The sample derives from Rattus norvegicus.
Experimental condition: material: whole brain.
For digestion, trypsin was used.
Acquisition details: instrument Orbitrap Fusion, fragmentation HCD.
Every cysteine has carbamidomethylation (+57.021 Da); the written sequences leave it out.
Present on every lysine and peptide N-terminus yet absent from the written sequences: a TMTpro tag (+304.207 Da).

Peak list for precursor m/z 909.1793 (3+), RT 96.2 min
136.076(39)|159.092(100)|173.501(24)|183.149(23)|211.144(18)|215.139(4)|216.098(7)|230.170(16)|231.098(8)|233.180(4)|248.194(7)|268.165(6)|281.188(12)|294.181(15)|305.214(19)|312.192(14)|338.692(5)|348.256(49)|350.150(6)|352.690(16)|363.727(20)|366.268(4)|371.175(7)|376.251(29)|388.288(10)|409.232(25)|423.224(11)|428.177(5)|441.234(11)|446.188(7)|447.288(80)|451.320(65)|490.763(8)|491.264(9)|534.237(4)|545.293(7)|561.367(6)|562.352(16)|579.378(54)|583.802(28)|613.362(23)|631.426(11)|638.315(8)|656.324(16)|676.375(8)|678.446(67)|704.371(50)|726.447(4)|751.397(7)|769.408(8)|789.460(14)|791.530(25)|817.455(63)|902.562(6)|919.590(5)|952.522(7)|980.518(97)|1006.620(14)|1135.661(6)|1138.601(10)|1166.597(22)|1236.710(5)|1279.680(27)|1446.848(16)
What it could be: {"AAPCIYWLPLTESQIVQK": "secure, 99%"}
Chemical formula: C114[13C]14H203N25[15N]4O33S; Precursor mass error: -0.3 ppm; Intensity explained: 79%; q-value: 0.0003; Species: Rattus norvegicus; Measured neutral mass: 2724.516 Da; Order not fixed by the main ion series: P3-C4, P9-L10
Ion assignments:
136.076(39) [immonium Y]|159.092(100) [immonium W]|173.501(24) [?]|183.149(23) [LP-CO internal]|211.144(18) [LP internal]|215.139(4) [LT internal]|216.098(7) [SQ internal]|230.170(16) [?]|231.098(8) [TE internal]|233.180(4) [?]|248.194(7) [?]|268.165(6) [?]|281.188(12) [?]|294.181(15) [PLT-H2O internal]|305.214(19) [intact tag]|312.192(14) [PLT internal]|338.692(5) [?]|348.256(49) [a1]|350.150(6) [YW internal]|352.690(16) [?]|363.727(20) [?]|366.268(4) [?]|371.175(7) [PCI internal]|376.251(29) [b1]|388.288(10) [?]|409.232(25) [?]|423.224(11) [?]|428.177(5) [?]|441.234(11) [PLTE internal]|446.188(7) [TESQ internal]|447.288(80) [b2]|451.320(65) [y1]|490.763(8) [?]|491.264(9) [?]|534.237(4) [PCIY internal]|545.293(7) [?]|561.367(6) [y2-H2O]|562.352(16) [y2-NH3]|579.378(54) [y2]|583.802(28) [?]|613.362(23) [?]|631.426(11) [?]|638.315(8) [?]|656.324(16) [PLTESQ internal]|676.375(8) [a4]|678.446(67) [y3]|704.371(50) [b4]|726.447(4) [?]|751.397(7) [?]|769.408(8) [?]|789.460(14) [a5]|791.530(25) [y4]|817.455(63) [b5]|902.562(6) [y5-NH3]|919.590(5) [y5]|952.522(7) [a6]|980.518(97) [b6]|1006.620(14) [y6]|1135.661(6) [y7]|1138.601(10) [a7]|1166.597(22) [b7]|1236.710(5) [y8]|1279.680(27) [b8]|1446.848(16) [y10]